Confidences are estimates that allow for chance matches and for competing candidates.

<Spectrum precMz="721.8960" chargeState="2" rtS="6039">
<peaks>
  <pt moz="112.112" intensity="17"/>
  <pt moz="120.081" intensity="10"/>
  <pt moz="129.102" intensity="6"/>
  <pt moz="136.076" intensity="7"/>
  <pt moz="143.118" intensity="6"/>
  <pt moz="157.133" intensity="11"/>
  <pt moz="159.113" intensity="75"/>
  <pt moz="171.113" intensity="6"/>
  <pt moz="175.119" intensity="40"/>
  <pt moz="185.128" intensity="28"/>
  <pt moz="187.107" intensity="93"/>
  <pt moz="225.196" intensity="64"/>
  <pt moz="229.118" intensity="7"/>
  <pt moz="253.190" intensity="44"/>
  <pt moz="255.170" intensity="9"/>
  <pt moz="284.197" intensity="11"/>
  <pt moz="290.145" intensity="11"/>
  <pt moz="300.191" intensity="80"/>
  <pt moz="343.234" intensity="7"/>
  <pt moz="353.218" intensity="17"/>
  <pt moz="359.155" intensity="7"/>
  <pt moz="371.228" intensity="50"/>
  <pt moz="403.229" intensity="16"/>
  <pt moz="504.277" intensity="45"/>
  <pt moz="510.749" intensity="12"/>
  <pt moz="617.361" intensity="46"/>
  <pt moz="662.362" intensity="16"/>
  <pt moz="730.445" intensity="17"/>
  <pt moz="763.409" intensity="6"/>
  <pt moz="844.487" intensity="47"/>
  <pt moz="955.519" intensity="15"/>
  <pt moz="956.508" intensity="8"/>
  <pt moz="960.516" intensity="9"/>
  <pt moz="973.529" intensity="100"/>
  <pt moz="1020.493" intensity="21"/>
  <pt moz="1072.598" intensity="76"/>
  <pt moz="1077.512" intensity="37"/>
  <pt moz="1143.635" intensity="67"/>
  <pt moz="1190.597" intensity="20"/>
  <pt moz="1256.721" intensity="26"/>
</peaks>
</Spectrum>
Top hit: (+26)-LLLGPC(cam)TPVQYR
Confidence: 80%
Peak labels:
a(2) 225.20
b(2) 253.19
y(1) 175.12
y(9) 1077.51
y(8) 1020.49
y(10) 1190.60
a(1) 112.11
y(5) 662.36
y(8)++ 510.75
internal-LLG 284.20
imm Y 136.08
y(6) 763.41

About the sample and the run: Sample: Mus musculus. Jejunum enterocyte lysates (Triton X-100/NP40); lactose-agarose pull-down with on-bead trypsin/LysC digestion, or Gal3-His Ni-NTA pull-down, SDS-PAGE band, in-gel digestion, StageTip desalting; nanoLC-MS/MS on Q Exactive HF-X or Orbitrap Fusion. The sample: strain: C57BL/6; material: jejunum enterocytes. Protein digestion was performed with trypsin. Ions fragmented via HCD.